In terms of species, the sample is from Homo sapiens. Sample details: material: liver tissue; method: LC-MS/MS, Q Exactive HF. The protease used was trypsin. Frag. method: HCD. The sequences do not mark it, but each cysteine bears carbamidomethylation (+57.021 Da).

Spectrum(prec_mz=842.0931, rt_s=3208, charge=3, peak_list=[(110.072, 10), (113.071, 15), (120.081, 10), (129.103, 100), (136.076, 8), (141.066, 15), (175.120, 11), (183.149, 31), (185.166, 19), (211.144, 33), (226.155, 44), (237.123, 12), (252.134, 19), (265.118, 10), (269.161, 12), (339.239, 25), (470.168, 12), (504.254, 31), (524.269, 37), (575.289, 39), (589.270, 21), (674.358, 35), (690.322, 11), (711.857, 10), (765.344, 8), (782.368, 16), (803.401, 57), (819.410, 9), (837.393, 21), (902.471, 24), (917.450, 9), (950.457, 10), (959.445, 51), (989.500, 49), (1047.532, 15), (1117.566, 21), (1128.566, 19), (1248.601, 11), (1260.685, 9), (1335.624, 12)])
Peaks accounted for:
| m/z | ion |
|---|---|
| 175.120 | y1 +R |
| 504.254 | y6 |
| 575.289 | y7 +A |
| 674.358 | y8 +V |
| 803.401 | y9 +E |
| 902.471 | y10 +V |
| 989.500 | y11 +S |
| 1117.566 | y12 +Q |
| 1248.601 | y13 +M |
| 1335.624 | y14 +S |
| 782.368 | y16^2 +DL |
| 959.445 | y19^2 +PPC |
| 1128.566 | y22^2 +PLK |
| 141.066 | b1 +[+43.0058]-P |
| 269.161 | b2 +K |
| 252.134 | b2-NH3 |
| 917.450 | b16-NH3^2 |
| 113.071 | a1 |
| 183.149 | internal PL-CO |
| 211.144 | internal PL |
| 226.155 | internal KP |
| 339.239 | internal KPL |
| 470.168 | internal PPCD |
Peptide: [+43.0058]-PKPLKPPCDLSMQSVEVAGSGGAR
Est. probability: 0.99
Not ruled out: none
Modifications: carbamylation on the N-terminus; Elemental formula: C106H178N32O35S2; Precursor mass error: +0.0 ppm; Bonds covered: 14 of 23; Protein match: Long-chain-fatty-acid--CoA ligase 1 (ACSL1, P33121); Residues: 48-71; Organism: Homo sapiens; Observed mass: 2523.257 Da